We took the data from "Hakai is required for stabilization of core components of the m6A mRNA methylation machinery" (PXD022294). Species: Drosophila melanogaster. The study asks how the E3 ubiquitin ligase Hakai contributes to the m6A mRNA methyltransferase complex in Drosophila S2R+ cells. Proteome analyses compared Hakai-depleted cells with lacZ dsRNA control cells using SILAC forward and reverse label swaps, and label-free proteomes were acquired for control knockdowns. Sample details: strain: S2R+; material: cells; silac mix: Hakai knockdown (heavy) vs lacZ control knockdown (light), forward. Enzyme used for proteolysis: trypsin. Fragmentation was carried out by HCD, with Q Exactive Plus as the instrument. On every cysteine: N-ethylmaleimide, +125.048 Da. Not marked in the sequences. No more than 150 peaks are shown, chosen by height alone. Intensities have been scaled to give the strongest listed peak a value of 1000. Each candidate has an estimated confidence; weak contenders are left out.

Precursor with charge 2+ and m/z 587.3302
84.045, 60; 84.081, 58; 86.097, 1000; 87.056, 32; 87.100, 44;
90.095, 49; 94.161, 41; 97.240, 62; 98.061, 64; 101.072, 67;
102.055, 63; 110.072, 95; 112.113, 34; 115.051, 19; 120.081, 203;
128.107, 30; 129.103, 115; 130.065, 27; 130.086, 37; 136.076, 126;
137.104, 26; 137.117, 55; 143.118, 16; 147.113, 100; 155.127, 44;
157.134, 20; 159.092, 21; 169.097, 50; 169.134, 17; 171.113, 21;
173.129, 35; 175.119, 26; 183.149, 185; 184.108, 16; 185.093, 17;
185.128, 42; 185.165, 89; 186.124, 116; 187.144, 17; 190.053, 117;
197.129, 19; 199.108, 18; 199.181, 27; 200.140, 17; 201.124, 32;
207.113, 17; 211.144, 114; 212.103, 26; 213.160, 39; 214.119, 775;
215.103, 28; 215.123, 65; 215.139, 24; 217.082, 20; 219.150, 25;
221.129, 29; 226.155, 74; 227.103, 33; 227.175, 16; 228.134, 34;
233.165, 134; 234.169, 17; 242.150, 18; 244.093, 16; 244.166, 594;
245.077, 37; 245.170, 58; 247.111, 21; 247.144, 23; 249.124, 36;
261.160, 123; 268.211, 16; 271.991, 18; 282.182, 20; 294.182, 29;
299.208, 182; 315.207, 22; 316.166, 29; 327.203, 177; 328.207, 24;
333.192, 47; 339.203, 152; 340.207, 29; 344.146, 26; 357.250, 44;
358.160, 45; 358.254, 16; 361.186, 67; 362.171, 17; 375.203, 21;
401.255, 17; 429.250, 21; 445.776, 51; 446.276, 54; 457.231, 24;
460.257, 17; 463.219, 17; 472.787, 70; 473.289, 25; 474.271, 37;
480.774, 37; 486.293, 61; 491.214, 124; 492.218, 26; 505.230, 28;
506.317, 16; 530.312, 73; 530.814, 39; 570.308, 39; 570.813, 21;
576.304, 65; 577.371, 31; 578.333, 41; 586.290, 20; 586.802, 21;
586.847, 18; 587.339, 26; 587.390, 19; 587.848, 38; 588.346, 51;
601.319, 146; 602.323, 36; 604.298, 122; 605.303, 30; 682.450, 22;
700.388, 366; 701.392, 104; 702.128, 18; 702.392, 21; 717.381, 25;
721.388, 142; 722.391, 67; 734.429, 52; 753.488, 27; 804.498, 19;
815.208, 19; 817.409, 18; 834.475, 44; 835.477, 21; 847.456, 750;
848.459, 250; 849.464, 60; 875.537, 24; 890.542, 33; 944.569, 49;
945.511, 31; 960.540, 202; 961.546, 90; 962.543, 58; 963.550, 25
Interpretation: GGVIFVDEIPK
Confidence: near certain, 99%
Modifications: none; From protein: Luciferin 4-monooxygenase (Dmel\CG6178, Q9VCC6); Protein positions: 512-522; Taxon: Drosophila melanogaster
Matched peaks: 147.11 y1 +K; 244.17 y2 +P; 357.25 y3 +I; 486.29 y4 +E; 601.32 y5 +D; 700.39 y6 +V; 847.46 y7 +F; 960.54 y8 +I; 480.77 y8^2; 530.31 y9^2 +V; 115.05 b2 +GG; 214.12 b3 +V; 327.20 b4 +I; 474.27 b5 +F; 817.41 b8 +VDE; 129.10 y1-H2O; 130.09 y1-NH3; 226.16 y2-H2O; 87.06 a2; 186.12 a3; 299.21 a4; 446.28 a5; 183.15 int IP-CO; 185.17 int VI-CO; 211.14 int IP; 213.16 int VI; 215.10 int VD; 217.08 int DE-CO; 219.15 int FV-CO; 233.17 int IF-CO; 245.08 int DE; 247.14 int FV; 261.16 int IF; 344.15 int VDE; 358.16 int DEI; 362.17 int FVD; 457.23 int VDEI; 491.21 int FVDE; 84.05 imm. E-H2O; 84.08 imm. K-NH3; 86.10 imm. L/I; 102.06 imm. E; 120.08 imm. F; 87.10 imm. L/I isotope; 215.12 b3 isotope; 234.17 int IF-CO isotope; 245.17 y2 isotope; 328.21 b4 isotope; 358.25 y3 isotope; 492.22 int FVDE isotope; 530.81 y9^2 isotope; 602.32 y5 isotope; 701.39 y6 isotope; 702.39 y6 2nd isotope; 848.46 y7 isotope; 849.46 y7 2nd isotope; 961.55 y8 isotope; 962.54 y8 2nd isotope; 963.55 y8 3rd isotope